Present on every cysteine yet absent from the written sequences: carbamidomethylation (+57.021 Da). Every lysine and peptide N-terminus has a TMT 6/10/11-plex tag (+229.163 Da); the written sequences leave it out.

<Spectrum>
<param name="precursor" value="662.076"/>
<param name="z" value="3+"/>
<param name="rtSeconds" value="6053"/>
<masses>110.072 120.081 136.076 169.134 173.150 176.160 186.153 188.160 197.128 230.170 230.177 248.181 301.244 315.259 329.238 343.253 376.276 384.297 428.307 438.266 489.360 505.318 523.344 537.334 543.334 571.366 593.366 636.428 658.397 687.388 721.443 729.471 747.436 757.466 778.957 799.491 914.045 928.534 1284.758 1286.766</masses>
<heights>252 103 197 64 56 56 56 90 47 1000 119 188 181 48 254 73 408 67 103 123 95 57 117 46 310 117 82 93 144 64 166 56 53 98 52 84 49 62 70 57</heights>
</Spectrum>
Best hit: VVN(deam)GKVEYFLK
Certainty: 0.99
Lower-ranked matches: none
PTMs: deamidation on N3
Monoisotopic mass: 1983.2013 Da
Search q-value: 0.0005
Source protein: Chromobox protein homolog 3 (CBX3, Q13185)
Species: Homo sapiens
Measured neutral mass: 1983.206 Da
Residues whose order the peaks leave open: G4-V6
Matched peaks:
mz,ion
376.276,y1
489.360,y2
636.428,y3
799.491,y4
928.534,y5
721.443,y8(2+)
778.957,y9(2+)
329.238,b1
428.307,b2
543.334,b3
593.366,b7(2+)
301.244,a1
120.081,immonium F
136.076,immonium Y
230.170,tag ion

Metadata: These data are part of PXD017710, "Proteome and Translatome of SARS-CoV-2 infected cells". Origin (species): Homo sapiens. The sample: run type: fraction series; material: cells; fraction: 6. enzyme=trypsin. Acquisition details: instrument Q Exactive HF, fragmentation HCD.